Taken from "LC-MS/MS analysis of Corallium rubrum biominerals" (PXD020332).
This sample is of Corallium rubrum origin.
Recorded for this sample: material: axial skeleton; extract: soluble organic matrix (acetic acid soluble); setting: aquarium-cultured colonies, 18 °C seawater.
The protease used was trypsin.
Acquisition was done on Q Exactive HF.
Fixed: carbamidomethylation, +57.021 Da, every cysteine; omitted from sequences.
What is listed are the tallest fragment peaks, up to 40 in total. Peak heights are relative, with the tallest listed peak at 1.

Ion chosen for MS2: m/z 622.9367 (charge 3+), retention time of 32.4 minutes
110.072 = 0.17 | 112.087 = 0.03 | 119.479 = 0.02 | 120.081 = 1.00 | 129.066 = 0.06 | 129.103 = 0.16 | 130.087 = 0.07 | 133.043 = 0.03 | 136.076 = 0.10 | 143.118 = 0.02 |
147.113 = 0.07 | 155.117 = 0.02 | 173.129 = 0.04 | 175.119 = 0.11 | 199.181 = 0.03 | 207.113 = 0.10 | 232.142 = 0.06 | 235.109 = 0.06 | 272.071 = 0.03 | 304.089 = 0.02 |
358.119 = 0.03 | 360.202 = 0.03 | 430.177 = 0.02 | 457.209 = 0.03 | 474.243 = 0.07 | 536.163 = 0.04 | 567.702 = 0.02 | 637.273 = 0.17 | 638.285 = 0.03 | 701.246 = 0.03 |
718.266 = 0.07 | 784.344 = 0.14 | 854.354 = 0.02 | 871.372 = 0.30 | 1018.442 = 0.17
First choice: QCSCISIFSFM[+31.9898]NQGR
Reliability: strong, 90%
Modifications: dioxidation on M11; Mass error: +1.3 ppm; Matched intensity: 74%; Bonds covered: 9 of 14; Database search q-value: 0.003; Observed mass: 1865.788 Da; Order taken from the database: Q1-C4, I5-I7
Labelled peaks:
175.119 y1
232.142 y2
360.202 y3
474.243 y4
637.273 y5
784.344 y6
871.372 y7
1018.442 y8
536.163 b4
457.209 y4-NH3
854.354 y7-NH3
272.071 b2-NH3
358.119 b3-H2O
718.266 b6-H2O
207.113 internal-FS-CO
235.109 internal-FS
112.087 immonium R-NH3
120.081 immonium F
133.043 immonium C(cam)